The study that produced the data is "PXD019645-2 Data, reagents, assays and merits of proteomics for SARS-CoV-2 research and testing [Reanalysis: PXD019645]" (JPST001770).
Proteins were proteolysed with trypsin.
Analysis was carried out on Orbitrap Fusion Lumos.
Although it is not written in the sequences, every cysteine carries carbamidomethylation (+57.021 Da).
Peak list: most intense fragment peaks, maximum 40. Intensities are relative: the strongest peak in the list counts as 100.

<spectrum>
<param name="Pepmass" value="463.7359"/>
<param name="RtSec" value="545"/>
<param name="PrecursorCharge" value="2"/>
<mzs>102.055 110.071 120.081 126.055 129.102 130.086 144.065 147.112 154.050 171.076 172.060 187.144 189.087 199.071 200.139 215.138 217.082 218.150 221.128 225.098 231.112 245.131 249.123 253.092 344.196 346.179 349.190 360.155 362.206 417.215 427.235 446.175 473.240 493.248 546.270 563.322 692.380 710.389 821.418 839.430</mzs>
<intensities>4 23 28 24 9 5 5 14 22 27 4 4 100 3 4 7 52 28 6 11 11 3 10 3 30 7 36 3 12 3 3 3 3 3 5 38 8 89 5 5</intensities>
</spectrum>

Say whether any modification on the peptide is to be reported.
No modifications to list.

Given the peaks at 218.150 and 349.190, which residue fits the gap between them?
Observed 131.040, residue mass 131.040, matched to methionine (M).

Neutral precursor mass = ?
925.457 Da, found by subtracting 1.00728 from the m/z and multiplying the difference by 2.

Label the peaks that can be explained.
y1 147.112, y2 218.150, y3 349.190, y5 563.322, y6 710.389, y7 839.430, b2 217.082, y1-H2O 129.102, y1-NH3 130.086, y2-H2O 200.139, y6-H2O 692.380, y7-H2O 821.418, b2-H2O 199.071, a2 189.087, int. TL-CO 187.144, int. TL 215.138, int. FT-CO 221.128, int. FT-H2O 231.112, int. LM 245.131, int. FT 249.123, int. FTL-H2O 344.196, int. TLM 346.179, int. FTL 362.206, int. TLMA 417.215, int. FTLM 493.248, imm E 102.055, imm F 120.081

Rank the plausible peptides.
1. SEFTLMAK, probability 99%

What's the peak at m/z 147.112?
mz=147.112; ion=y1; description=the last residue (K), charge 1+

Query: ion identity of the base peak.
m/z 189.087 is assigned as a2, that is, the first 2 residues (SE), charge 1+, minus CO.

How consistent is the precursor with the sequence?
Compared with the calculated m/z (463.7362), the error amounts to -0.7 ppm.